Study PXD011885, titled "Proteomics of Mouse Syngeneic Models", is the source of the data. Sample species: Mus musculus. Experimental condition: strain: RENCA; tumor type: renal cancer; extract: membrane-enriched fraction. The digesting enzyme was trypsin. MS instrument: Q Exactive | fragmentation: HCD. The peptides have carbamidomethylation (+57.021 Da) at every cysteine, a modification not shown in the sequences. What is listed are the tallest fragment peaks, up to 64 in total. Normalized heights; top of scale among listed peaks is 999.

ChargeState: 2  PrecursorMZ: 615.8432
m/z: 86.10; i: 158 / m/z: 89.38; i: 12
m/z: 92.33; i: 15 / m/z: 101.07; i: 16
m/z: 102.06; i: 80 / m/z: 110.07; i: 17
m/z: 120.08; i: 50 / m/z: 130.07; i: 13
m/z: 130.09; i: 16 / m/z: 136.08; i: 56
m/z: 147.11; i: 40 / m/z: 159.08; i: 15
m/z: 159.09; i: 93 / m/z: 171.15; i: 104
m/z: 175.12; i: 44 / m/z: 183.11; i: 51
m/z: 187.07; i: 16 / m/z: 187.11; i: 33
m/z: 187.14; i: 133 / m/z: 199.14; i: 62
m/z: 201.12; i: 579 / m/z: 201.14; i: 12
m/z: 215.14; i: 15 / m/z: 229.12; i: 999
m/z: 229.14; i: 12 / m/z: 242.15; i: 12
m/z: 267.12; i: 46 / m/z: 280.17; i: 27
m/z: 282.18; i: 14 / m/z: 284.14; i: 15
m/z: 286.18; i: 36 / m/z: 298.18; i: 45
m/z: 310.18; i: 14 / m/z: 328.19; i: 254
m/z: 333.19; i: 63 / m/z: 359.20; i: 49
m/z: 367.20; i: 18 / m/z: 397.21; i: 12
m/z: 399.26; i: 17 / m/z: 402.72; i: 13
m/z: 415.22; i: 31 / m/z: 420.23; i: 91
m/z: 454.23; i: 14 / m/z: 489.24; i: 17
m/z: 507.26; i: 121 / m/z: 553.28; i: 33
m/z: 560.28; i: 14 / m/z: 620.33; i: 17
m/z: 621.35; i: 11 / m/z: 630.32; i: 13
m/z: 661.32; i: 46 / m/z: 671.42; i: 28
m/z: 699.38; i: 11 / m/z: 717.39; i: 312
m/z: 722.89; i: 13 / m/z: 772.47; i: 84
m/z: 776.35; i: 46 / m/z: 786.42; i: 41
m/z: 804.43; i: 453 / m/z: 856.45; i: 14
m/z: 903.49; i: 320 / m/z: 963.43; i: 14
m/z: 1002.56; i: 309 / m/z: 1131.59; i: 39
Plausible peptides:
- VEVVSPLSSWK (confidence 99%)
Modified residues: none | Calculated monoisotopic mass: 1229.6656 Da | Intensity explained: 81% | Bond coverage: 8 of 10 | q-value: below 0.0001 | Protein match: GPI-anchor transamidase component PIGU (Pigu, Q8K358) | Stretches of unproven order: V1-E2, P6-L7
Assigned peaks: 147.11 [y1], 333.19 [y2], 420.23 [y3], 507.26 [y4], 717.39 [y6], 359.20 [y6^2+], 804.43 [y7], 402.72 [y7^2+], 903.49 [y8], 1002.56 [y9], 229.12 [b2], 328.19 [b3], 130.09 [y1-17], 489.24 [y4-18], 699.38 [y6-18], 786.42 [y7-18], 310.18 [b3-18], 201.12 [a2], 171.15 [int. VV-28], 187.11 [int. VS], 199.14 [int. VV], 280.17 [int. SPL-18], 286.18 [int. VVS], 298.18 [int. SPL], 415.22 [int. EVVS], 86.10 [immonium L/I], 102.06 [immonium E], 159.09 [immonium W]